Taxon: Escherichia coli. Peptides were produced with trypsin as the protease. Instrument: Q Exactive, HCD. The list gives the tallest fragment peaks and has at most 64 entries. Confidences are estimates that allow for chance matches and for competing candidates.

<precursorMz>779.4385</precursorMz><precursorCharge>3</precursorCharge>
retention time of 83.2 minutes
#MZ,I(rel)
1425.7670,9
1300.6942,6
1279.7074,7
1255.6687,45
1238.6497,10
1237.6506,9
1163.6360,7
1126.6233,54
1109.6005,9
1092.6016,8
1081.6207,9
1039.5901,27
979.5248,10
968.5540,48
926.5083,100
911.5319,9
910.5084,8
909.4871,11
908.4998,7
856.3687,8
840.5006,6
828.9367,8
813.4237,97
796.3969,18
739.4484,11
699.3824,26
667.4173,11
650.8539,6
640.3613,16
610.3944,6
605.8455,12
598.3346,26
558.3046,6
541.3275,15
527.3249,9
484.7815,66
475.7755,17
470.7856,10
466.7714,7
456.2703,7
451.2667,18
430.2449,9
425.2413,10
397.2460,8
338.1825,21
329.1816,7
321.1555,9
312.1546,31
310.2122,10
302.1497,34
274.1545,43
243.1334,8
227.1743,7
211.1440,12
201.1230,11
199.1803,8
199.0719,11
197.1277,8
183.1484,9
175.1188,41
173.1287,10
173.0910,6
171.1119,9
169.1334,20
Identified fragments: 175.1188 (y1) | 338.1825 (y2) | 451.2667 (y3) | 598.3346 (y4) | 699.3824 (y5) | 813.4237 (y6) | 926.5083 (y7) | 1039.5901 (y8) | 1126.6233 (y9) | 1255.6687 (y10) | 1425.7670 (y12) | 302.1497 (b2) | 430.2449 (b3) | 739.4484 (b6) | 840.5006 (b7) | 911.5319 (b8) | 456.2703 (b8(2+)) | 968.5540 (b9) | 484.7815 (b9(2+)) | 541.3275 (b10(2+)) | 605.8455 (b11(2+)) | 321.1555 (y2-NH3) | 796.3969 (y6-NH3) | 908.4998 (y7-H2O) | 909.4871 (y7-NH3) | 1109.6005 (y9-NH3) | 1237.6506 (y10-H2O) | 1238.6497 (y10-NH3) | 475.7755 (b9-H2O(2+)) | 1279.7074 (b12-H2O) | 640.3613 (b12-H2O(2+)) | 274.1545 (a2) | 171.1119 (int GI) | 173.0910 (int TA) | 173.1287 (int VT-CO) | 183.1484 (int PL-CO) | 199.1803 (int LL-CO) | 201.1230 (int VT) | 211.1440 (int PL) | 227.1743 (int LL) | 243.1334 (int IE) | 310.2122 (int PLV) | 329.1816 (int LNT)
Top candidate: (+57.02)-PFKPLVTAGIESLLNTFLYR
Estimated probability: 65%
Neutral mass: 2335.294 Da